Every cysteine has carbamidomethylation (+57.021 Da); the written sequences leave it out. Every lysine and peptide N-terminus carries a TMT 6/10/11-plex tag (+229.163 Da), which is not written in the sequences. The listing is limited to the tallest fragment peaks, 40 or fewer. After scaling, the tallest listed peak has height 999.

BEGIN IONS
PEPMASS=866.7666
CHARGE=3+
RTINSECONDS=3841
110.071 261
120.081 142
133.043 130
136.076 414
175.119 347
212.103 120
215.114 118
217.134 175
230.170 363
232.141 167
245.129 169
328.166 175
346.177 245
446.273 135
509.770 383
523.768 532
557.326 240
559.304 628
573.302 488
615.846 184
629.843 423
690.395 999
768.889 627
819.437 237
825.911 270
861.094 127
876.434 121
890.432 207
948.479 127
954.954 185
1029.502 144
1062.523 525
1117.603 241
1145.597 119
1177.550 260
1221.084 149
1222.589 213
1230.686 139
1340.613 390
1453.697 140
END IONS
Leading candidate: TSRPNTCVIYDNEEPFTIGR
Confidence: 99%
Modifications: only the fixed ones
Formula: C109[13C]4H177N30[15N]O37S
Theoretical neutral mass: 2597.2747 Da
Explained intensity: 81%
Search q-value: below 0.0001
Protein match: transketolase (Tkt, Q9VHN7)
Species: Drosophila melanogaster
Neutral mass: 2597.278 Da
Fragment ions: imm F 120.081; imm C(cam) 133.043; imm Y 136.076; y1 175.119; internal-PN 212.103; y2-NH3 215.114; internal-PF-CO 217.134; cleaved tag 230.170; y2 232.141; internal-PF 245.129; internal-PFT-H2O 328.166; internal-PFT 346.177; y4 446.273; b7++ 523.768; b3-NH3 557.326; b8++ 573.302; b9++ 629.843; y6 690.395; b11++ 768.889; y7 819.437; b12++ 825.911; precursor-NH3+++ 861.094; b13++ 890.432; y8 948.479; b14++ 954.954; b7-NH3 1029.502; y9 1062.523; a8 1117.603; b8 1145.597; y10 1177.550; y11 1340.613; y12 1453.697

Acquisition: The sample was taken from Drosophila melanogaster. Experimental condition: extract: iPOND streptavidin pull-down of EdU-labelled nascent chromatin; multiplexed conditions: EdU pulse and thymidine chase replicates. The proteins underwent trypsin digestion. MS2 fragmentation method: HCD.